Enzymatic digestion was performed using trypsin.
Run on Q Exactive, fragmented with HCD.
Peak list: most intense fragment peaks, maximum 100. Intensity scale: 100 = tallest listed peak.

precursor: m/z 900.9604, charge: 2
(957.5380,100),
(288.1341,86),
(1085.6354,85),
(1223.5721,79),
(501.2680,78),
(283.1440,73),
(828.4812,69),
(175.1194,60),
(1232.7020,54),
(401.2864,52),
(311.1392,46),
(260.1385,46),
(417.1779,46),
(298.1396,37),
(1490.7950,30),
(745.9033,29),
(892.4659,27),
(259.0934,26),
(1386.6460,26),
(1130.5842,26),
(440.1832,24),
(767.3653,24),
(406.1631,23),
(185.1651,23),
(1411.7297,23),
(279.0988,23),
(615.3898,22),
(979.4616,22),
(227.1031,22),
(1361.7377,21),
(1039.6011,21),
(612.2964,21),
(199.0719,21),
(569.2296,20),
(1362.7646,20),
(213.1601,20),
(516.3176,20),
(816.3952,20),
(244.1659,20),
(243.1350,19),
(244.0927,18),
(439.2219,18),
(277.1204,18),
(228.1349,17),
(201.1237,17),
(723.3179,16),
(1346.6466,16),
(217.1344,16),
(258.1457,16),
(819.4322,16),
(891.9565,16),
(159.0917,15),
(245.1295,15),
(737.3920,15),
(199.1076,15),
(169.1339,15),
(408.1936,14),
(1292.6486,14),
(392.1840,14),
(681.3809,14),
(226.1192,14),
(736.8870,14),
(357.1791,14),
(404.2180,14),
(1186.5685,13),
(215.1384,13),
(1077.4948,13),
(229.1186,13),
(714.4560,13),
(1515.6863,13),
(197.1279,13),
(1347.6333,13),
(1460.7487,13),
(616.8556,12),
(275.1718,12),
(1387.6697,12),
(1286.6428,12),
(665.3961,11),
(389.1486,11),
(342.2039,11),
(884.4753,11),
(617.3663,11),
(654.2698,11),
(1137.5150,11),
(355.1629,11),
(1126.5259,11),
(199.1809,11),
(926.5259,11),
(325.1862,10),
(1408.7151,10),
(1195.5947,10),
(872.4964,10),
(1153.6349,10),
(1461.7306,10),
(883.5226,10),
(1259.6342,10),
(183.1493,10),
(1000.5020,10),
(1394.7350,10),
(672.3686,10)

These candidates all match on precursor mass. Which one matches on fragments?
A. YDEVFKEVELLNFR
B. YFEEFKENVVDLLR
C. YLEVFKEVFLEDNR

YFEEFKENVVDLLR, choice B.

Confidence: 0.99
Fragment assignments:
- 175.12: y1
- 283.14: a2
- 311.14: b2
- 342.20: internal DLL
- 401.29: y3
- 406.16: internal FEE
- 440.18: b3
- 516.32: y4
- 569.23: b4
- 615.39: y5
- 616.86: y10 2+
- 672.37: y11-H2O 2+
- 681.38: y11 2+
- 714.46: y6
- 736.89: y12-H2O 2+
- 737.39: y12-NH3 2+
- 745.90: y12 2+
- 819.43: y13 2+
- 828.48: y7
- 891.96: parent-H2O 2+
- 892.47: parent-NH3 2+
- 957.54: y8
- 1085.64: y9
- 1232.70: y10
- 1361.74: y11
- 1490.80: y12